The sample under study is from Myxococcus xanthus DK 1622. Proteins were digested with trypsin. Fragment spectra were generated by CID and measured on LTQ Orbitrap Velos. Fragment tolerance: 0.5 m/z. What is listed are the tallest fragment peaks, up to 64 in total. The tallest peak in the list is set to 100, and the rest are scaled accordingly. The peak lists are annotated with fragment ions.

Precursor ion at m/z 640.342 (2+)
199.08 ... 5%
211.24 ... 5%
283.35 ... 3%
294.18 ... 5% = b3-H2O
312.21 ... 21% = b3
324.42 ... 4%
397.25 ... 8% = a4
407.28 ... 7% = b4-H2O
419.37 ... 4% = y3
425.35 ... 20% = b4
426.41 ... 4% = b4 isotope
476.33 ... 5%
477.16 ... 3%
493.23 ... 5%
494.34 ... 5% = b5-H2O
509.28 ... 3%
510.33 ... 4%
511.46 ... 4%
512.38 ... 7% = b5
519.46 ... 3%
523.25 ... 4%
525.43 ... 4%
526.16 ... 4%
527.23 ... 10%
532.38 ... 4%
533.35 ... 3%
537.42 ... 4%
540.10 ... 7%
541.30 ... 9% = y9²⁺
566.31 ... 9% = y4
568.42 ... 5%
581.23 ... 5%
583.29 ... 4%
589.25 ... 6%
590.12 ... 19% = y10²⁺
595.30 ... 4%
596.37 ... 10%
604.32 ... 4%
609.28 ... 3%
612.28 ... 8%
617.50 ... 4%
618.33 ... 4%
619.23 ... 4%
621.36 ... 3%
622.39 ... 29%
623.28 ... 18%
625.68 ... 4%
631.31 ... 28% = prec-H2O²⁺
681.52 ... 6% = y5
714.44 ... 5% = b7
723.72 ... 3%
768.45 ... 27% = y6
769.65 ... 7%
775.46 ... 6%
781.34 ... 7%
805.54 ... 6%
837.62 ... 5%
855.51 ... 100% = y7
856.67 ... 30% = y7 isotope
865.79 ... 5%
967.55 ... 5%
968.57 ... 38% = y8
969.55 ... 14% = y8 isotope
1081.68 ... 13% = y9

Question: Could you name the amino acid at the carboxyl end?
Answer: Arginine, symbol R.

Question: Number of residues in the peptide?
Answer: Residues: 11.

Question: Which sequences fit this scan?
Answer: TPLLSSDFIMR
Match probability: 99%

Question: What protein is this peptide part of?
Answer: HPr kinase/phosphorylase (hprK, Q1CY36), residues 117 to 127.

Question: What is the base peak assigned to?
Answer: At m/z 855.51: y7, corresponding to the last 7 residues (SSDFIMR), charge 1+.

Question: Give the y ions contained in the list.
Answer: y3, y4, y5, y6, y7, y8, y9 and y10.